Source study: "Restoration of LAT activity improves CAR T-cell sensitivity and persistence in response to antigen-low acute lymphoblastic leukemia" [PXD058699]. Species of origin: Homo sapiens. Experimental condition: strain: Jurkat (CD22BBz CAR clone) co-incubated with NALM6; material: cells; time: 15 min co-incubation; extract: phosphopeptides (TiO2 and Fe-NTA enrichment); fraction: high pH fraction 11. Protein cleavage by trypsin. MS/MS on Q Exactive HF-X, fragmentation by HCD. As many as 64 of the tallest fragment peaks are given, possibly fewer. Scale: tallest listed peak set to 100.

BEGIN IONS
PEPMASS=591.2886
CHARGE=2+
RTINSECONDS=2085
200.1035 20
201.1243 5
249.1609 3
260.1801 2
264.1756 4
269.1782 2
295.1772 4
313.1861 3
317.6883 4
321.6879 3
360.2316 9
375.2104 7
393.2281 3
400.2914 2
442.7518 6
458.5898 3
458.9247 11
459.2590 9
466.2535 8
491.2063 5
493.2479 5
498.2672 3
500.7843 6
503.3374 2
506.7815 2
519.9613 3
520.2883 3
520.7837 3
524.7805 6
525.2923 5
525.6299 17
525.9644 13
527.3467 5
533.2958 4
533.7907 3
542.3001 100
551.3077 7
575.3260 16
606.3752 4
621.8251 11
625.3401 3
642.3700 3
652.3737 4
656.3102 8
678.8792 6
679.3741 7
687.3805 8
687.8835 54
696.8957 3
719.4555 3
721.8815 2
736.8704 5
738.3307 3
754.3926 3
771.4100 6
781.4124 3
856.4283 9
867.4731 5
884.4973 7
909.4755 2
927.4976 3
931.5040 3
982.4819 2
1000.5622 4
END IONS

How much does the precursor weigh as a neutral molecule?
Using (m/z − 1.00728) × 2, the mass is 1180.563 Da.

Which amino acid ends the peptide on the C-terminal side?
Residue: arginine (R).

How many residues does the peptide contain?
Its length is 9 residues.

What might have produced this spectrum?
* AQIEDT(+79.97)LRR, confident

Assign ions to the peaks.
200.1035	b2
264.1756	y4-H3PO4²⁺
295.1772	b3-H2O
313.1861	b3
321.6879	y5-H3PO4²⁺
442.7518	y7-H3PO4²⁺
506.7815	y8-H3PO4²⁺
527.3467	y4-H3PO4
542.3001	prec-H3PO4²⁺
642.3700	y5-H3PO4
771.4100	y6-H3PO4
884.4973	y7-H3PO4
909.4755	b8-H3PO4
982.4819	y7

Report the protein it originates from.
Coiled-coil domain-containing protein 124 (CCDC124, Q96CT7), residues 98 to 106.

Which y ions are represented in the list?
y7.